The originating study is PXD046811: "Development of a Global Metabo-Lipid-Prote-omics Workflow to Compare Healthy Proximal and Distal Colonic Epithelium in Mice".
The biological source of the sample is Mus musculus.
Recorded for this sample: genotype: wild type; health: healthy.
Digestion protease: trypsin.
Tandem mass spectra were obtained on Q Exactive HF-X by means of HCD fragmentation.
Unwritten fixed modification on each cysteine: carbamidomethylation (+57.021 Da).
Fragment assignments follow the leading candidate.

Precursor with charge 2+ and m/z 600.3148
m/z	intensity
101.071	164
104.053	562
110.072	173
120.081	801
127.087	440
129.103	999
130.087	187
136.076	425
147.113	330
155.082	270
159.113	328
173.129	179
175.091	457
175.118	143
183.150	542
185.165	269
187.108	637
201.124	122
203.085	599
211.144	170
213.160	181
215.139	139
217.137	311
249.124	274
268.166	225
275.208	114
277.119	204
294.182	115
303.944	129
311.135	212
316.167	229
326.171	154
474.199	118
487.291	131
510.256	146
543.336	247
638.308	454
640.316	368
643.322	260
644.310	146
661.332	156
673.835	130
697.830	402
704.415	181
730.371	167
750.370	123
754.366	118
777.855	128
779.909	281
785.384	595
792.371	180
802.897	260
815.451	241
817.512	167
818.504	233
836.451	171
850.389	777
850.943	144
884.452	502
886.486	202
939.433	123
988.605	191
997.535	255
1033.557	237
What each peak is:
* 101.071 = imm. Q
* 104.053 = imm. M
* 120.081 = imm. F
* 129.103 = y1-H2O
* 130.087 = y1-NH3
* 147.113 = y1
* 175.091 = a2
* 203.085 = b2
* 294.182 = y2
* 316.167 = b3
* 510.256 = y4
* 638.308 = y5
* 785.384 = y6
* 884.452 = y7
* 997.535 = y8
Plausible peptides:
- AMIVFQSEFK - 0.90
Chemical formula: C56H86N12O15S
Mass error: +7.8 ppm
Explained intensity: 36%
Cleavages seen: 7 of 9
From protein: Tetraspanin-8 (Tspan8, Q8R3G9)
Precursor neutral mass: 1198.615 Da
Stretches of unproven order: A1-M2, S7-E8